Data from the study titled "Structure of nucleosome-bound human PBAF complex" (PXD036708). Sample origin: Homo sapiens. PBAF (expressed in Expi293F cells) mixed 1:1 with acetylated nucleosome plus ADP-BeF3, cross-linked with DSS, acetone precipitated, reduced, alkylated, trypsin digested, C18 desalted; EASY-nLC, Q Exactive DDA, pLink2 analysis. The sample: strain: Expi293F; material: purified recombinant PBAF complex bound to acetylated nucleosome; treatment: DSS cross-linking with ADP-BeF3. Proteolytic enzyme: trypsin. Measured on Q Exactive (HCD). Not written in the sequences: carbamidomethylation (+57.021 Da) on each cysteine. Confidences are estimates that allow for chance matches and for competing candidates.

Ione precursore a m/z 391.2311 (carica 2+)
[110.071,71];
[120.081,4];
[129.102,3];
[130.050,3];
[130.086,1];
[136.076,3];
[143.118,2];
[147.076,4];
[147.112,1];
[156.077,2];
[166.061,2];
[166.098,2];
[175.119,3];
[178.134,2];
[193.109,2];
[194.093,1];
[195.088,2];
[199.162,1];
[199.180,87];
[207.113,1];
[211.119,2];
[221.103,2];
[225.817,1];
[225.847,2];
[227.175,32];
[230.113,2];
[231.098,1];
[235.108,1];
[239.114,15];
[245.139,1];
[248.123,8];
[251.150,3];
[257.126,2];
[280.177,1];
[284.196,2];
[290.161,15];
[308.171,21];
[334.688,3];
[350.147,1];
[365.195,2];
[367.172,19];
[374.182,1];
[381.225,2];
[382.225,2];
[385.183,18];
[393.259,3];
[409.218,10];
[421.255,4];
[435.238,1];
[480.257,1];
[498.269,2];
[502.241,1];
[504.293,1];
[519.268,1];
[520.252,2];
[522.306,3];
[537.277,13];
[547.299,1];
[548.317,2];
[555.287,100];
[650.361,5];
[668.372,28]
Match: LLGLHTQ (prob. 50%) or LLGIHTQ (prob. 50%)
I/L variants: identical fragment masses.
Labelled peaks (best match):
ion	m/z
imm H	110.071
y1-NH3	130.050
y1	147.076
a2	199.180
int HT-CO	211.119
int HT-H2O	221.103
b2	227.175
y2-H2O	230.113
y2-NH3	231.098
int HT	239.114
y2	248.123
int LH	251.150
b3	284.196
int GLH	308.171
y6++	334.688
y3-H2O	367.172
precursor-H2O++	382.225
y3	385.183
int GLHT	409.218
int LGLH	421.255
y4-H2O	480.257
y4	498.269
y5-H2O	537.277
y5	555.287
y6-H2O	650.361
y6	668.372